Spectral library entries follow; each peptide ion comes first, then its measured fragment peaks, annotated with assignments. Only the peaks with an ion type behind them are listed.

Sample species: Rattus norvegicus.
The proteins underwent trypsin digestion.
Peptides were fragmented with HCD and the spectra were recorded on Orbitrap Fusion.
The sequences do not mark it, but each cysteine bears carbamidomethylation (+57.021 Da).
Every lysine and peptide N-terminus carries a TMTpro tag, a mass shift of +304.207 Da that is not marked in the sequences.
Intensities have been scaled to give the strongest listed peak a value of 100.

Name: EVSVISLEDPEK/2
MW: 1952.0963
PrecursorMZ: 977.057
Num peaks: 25
305.214 26 whole tag
406.262 22 a1
434.257 40 b1
451.320 48 y1
505.331 31 a2
533.325 21 b2
580.362 4 y2
602.346 5 b3-H2O
620.358 27 b3
677.415 100 y3
691.432 9 a4
701.415 12 b4-H2O
719.426 28 b4
792.443 8 y4
804.514 4 a5
832.510 22 b5
901.529 5 b6-H2O
919.542 15 b6
921.483 5 y5
1014.616 6 b7-H2O
1034.570 5 y6
1121.600 9 y7
1161.668 7 b8
1234.681 5 y8
1276.694 24 b9
Estimated confidence: 99%

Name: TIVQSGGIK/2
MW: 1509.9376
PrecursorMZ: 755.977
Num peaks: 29
305.215 42 whole tag
315.167 4 VQS internal
378.268 12 a1
406.263 100 b1
451.320 88 y1
491.352 18 a2
501.336 12 b2-H2O
519.347 73 b2
564.404 17 y2
590.420 13 a3
618.415 73 b3
621.426 21 y3
678.447 33 y4
718.479 8 a4
746.473 41 b4
765.479 59 y5
805.511 6 a5
815.496 5 b5-H2O
833.506 15 b5
872.516 3 b6-H2O
875.527 6 y6-H2O
876.511 17 y6-NH3
890.526 12 b6
893.538 29 y6
947.548 20 b7
992.606 32 y7
1032.638 9 a8
1060.632 22 b8
1105.690 14 y8
Estimated confidence: 99%

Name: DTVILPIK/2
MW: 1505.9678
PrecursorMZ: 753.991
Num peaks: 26
201.123 2 TV internal
305.215 10 whole tag
314.207 2 TVI internal
420.242 29 b1
451.320 41 y1
493.294 3 a2
503.279 1 b2-H2O
521.289 26 b2
564.404 4 y2
592.363 16 a3
602.347 5 b3-H2O
620.357 55 b3
643.446 1 y3-H2O
661.457 100 y3
705.447 8 a4
715.430 1 b4-H2O
733.442 66 b4
744.986 1 prec-H2O 2+
774.541 29 y4
818.530 3 a5
828.515 2 b5-H2O
846.526 46 b5
887.625 6 y5
943.579 2 b6
1056.662 4 b7
1087.741 3 y7
Estimated confidence: 99%

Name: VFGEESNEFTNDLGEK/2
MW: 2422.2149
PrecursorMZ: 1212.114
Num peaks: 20
120.081 7 Imm-F
305.215 55 whole tag
376.288 51 a1
404.283 100 b1
451.320 49 y1
523.356 8 a2
551.351 34 b2
580.361 13 y2
637.384 58 y3
709.421 11 a4
737.416 29 b4
750.467 38 y4
865.496 12 y5
866.458 23 b5
979.540 25 y6
1080.582 15 y7
1196.573 18 b8
1227.658 13 y8
1343.637 11 b9
1673.767 11 b12
Estimated confidence: 99%

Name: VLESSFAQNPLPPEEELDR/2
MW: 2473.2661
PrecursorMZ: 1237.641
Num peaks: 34
175.119 34 y1
290.146 4 y2
305.215 28 whole tag
376.288 27 a1
403.230 13 y3
404.283 71 b1
453.198 5 PPEE internal
517.367 19 b2
532.273 11 y4
618.412 4 a3
646.409 23 b3
661.315 16 y5
733.442 15 b4
792.480 4 a5
802.461 8 b5-H2O
820.473 17 b5
887.410 12 y7
939.545 8 a6
949.531 14 b6-H2O
966.456 5 y8-H2O
967.437 11 y8-NH3
967.542 16 b6
984.462 100 y8
1038.578 16 b7
1166.638 7 b8
1194.599 37 y10
1229.121 6 prec-NH3 2+
1252.683 5 a9
1280.679 19 b9
1308.646 6 y11
1490.816 8 b11
1507.734 6 y13
1828.874 6 y16
1957.916 5 y17
Estimated confidence: 99%

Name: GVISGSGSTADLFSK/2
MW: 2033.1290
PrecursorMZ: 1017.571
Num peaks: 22
305.215 59 whole tag
362.236 46 b1
433.310 39 a2
451.320 75 y1
461.305 100 b2
538.352 58 y2
546.393 12 a3
574.389 70 b3
661.421 22 b4
685.420 37 y3
798.504 52 y4
805.474 18 b6
862.496 6 b7
913.531 18 y5
949.529 12 b8
984.569 12 y6
1008.565 7 prec-H2O 2+
1085.618 8 y7
1236.639 41 b11
1331.716 7 b12-H2O
1349.718 12 b12
1460.752 13 y12
Estimated confidence: 99%